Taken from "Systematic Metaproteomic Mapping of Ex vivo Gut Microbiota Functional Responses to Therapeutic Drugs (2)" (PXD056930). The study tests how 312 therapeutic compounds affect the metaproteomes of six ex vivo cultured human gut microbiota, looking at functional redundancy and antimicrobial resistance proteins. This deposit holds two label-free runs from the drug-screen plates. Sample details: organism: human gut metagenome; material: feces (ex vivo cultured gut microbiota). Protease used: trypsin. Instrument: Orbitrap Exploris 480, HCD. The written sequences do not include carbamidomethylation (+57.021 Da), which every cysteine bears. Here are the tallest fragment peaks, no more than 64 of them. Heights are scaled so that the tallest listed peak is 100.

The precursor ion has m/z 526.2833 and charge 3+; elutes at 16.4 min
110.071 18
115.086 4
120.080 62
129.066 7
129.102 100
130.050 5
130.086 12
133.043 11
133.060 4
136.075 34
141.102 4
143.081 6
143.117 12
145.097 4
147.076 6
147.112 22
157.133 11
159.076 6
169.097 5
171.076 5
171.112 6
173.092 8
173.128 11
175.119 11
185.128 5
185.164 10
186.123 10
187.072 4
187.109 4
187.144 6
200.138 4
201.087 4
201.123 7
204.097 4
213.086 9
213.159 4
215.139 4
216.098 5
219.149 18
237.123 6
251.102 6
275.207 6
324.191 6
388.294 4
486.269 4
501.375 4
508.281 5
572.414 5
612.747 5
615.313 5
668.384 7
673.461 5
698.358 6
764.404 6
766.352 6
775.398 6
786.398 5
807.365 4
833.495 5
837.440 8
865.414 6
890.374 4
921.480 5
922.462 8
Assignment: GKQTAEECTALLKK (highly likely)
Chemical formula: C66H117N19O23S
Mass error: -0.6 ppm
Intensity explained: 33%
Backbone bonds with an ion: 10 of 13
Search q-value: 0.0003
Observed mass: 1575.828 Da
Order taken from the database: G1-K2, Q3-A5
Ions assigned: y1 147.112; y2 275.207; y3 388.294; y4 501.375; y5 572.414; y6 673.461; y7 833.495; b2 186.123; b5 486.269; b6 615.313; y1-H2O 129.102; y1-NH3 130.086; b2-NH3 169.097; imm C(cam) 133.043